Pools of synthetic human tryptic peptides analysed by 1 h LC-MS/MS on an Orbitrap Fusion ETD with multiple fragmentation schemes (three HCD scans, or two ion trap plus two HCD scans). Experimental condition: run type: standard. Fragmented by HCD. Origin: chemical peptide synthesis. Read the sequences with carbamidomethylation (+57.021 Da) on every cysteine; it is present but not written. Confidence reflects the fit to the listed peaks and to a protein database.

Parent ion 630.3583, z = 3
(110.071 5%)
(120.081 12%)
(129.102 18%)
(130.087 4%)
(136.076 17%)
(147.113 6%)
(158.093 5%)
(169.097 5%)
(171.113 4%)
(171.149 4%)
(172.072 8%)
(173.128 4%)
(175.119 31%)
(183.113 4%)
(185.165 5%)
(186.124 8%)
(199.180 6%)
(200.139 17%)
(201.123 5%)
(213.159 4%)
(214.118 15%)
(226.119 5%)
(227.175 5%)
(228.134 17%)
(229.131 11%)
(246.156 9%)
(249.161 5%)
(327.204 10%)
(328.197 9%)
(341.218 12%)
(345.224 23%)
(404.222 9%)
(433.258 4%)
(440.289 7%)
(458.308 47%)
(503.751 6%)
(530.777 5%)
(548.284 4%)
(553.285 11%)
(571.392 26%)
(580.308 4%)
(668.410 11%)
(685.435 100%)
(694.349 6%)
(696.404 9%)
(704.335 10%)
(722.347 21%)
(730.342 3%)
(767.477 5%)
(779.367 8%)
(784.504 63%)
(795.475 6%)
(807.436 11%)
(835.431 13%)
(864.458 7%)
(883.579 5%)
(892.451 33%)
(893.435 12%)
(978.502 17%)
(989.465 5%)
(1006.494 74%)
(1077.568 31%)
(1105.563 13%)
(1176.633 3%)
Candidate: LYRDSSLGNVVNIIVAR
Estimated confidence: 99%
PTMs: none; Formula: C83H141N25O25; Monoisotopic mass: 1888.0530 Da; Cleavages seen: 13 of 16; Order taken from the database: L1-R3
Peaks accounted for: 136.076 -> immonium Y, 158.093 -> y1-NH3, 171.113 -> LG internal, 172.072 -> GN internal, 173.128 -> SL-CO internal, 175.119 -> y1, 183.113 -> SL-H2O internal, 185.165 -> IV-CO internal, 186.124 -> NV-CO internal, 199.180 -> II-CO internal, 200.139 -> NI-CO internal, 201.123 -> SL internal, 213.159 -> IV internal, 214.118 -> NV internal, 227.175 -> II internal, 228.134 -> NI internal, 229.131 -> y2-NH3, 246.156 -> y2, 249.161 -> a2, 327.204 -> VNI internal, 328.197 -> y3-NH3, 341.218 -> NII internal, 345.224 -> y3, 433.258 -> b3, 440.289 -> VNII internal, 458.308 -> y4, 503.751 -> b9++, 548.284 -> b4, 553.285 -> b10++, 571.392 -> y5, 668.410 -> y6-NH3, 685.435 -> y6, 694.349 -> a6, 704.335 -> b6-H2O, 722.347 -> b6, 767.477 -> y7-NH3, 784.504 -> y7, 807.436 -> a7, 835.431 -> b7, 864.458 -> a8, 883.579 -> y8, 892.451 -> b8, 978.502 -> a9, 989.465 -> b9-NH3, 1006.494 -> b9, 1077.568 -> a10, 1105.563 -> b10